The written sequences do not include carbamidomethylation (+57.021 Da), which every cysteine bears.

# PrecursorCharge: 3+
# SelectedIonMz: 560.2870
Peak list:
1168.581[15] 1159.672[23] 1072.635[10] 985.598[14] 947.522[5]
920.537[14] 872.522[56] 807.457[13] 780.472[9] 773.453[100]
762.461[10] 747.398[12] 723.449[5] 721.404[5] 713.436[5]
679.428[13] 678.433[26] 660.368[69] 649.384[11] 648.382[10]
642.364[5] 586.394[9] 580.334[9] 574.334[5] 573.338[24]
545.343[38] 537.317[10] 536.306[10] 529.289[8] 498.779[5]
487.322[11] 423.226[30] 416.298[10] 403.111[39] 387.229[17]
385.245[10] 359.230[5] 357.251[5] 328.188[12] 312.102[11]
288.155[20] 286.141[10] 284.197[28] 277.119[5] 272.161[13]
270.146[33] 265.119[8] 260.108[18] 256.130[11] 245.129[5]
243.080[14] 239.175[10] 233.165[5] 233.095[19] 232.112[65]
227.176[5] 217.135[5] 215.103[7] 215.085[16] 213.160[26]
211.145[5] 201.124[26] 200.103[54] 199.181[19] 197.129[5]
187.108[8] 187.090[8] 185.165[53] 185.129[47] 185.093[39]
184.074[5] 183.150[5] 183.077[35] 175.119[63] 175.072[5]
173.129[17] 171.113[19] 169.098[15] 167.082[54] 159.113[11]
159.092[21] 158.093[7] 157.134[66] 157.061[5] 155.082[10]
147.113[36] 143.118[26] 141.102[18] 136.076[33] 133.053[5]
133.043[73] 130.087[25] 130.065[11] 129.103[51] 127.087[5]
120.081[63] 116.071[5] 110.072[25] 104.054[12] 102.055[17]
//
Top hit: EMCVSSLVIDEIKR
Confidence: 0.99
Modified residues: only the fixed ones
Elemental formula: C70H123N19O24S2
Mass error: -2.3 ppm
Explained intensity: 33%
Protein match: Mago nashi protein (NCU04405, Q7RZ69)
Residues: 57-70
Species: Neurospora crassa
Annotation: y6+ at 773.453, immonium C(cam) at 133.043, y5+ at 660.368, y1+ at 175.119, y7+ at 872.522, b3-H2O+ at 403.111, y4+ at 545.343, int. SSL-H2O at 270.146, y10+ at 1159.672, int. SSL at 288.155, a2+ at 233.095, y6++ at 387.229, a1+ at 102.055, b2-H2O+ at 243.080, y8+ at 985.598, immonium M at 104.054, int. VID at 328.188, y3+ at 416.298, y9+ at 1072.635, y10++ at 580.334, y1-NH3+ at 158.093, y5-H2O+ at 642.364

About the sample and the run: Sample origin: Neurospora crassa. Conditions of this sample: strain: FGSC 2489; genotype: wild type; medium: Vogel's salts, pre-grown on 2% sucrose; treatment: D-galacturonic acid + L-rhamnose; dose: 1 mM each; time: 2 minute. enzyme=trypsin. Measurements were performed with Q Exactive as the instrument.